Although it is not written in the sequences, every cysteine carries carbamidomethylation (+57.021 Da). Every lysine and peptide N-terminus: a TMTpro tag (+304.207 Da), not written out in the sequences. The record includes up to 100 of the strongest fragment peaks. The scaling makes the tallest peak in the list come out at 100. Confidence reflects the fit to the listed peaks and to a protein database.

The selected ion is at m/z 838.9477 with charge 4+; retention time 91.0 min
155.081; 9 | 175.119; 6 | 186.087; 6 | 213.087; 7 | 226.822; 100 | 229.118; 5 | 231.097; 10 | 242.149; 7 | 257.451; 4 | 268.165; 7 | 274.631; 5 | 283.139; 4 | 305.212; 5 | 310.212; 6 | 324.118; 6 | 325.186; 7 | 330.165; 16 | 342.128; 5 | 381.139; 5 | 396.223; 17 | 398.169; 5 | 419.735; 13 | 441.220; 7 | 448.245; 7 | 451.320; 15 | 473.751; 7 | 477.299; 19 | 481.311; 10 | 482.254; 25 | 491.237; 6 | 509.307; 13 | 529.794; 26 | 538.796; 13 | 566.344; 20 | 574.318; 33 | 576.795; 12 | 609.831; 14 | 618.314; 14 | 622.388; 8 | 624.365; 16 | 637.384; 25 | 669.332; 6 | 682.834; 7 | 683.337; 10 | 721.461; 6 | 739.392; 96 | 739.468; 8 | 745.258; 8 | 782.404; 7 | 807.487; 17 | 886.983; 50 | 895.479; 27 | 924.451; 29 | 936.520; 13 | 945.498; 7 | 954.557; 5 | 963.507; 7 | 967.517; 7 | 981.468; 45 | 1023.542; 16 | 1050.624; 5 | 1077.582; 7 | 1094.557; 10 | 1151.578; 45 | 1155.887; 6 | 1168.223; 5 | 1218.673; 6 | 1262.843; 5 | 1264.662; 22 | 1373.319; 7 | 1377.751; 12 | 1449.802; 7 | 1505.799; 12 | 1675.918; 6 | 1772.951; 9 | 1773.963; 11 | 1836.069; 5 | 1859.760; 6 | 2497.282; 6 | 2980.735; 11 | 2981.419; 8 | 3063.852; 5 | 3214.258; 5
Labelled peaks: 175.12 y1, 441.22 y3, 669.33 y5, 924.45 y8, 981.47 y9, 491.24 y9^2, 1094.56 y10, 1151.58 y11, 1264.66 y12, 1377.75 y13, 1505.80 y15, 1675.92 y17, 1772.95 y18, 886.98 y18^2, 936.52 y19^2, 477.30 b2, 624.37 b3, 739.39 b4, 895.48 b6, 1023.54 b7, 2497.28 y25-H2O, 155.08 int PG, 186.09 int GQ, 213.09 int ET-H2O, 229.12 int EV, 231.10 int ET, 242.15 int IGA, 268.17 int PGI, 325.19 int PGIG, 330.17 int TEV, 396.22 int PGIGA, 509.31 int PGIGAL, 305.21 whole tag, 1773.96 y18 13C
Leading candidate: TAFDVGQETEVVPGIGALLGLGPSAVEHER
Probability: 0.99
Molecular formula: C142[13C]7H239N37[15N]2O48
Calculated monoisotopic mass: 3351.7635 Da
Precursor mass error: -0.5 ppm
Intensity explained: 51%
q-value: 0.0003
From protein: Transporter (Bd0260, Q6MR39)
Protein positions: 225-254
Species: Bdellovibrio bacteriovorus
Measured neutral mass: 3351.762 Da

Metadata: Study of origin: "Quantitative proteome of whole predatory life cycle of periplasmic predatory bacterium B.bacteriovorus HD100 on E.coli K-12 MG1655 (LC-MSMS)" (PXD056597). The biological material was derived from Bdellovibrio bacteriovorus HD100. Sample conditions: strain: HD100 and K-12 MG1655; material: cell pellet; genotype: wild type; medium: Ca/HEPES buffer. Proteins were digested with trypsin. Instrument for these spectra: Orbitrap Fusion Lumos.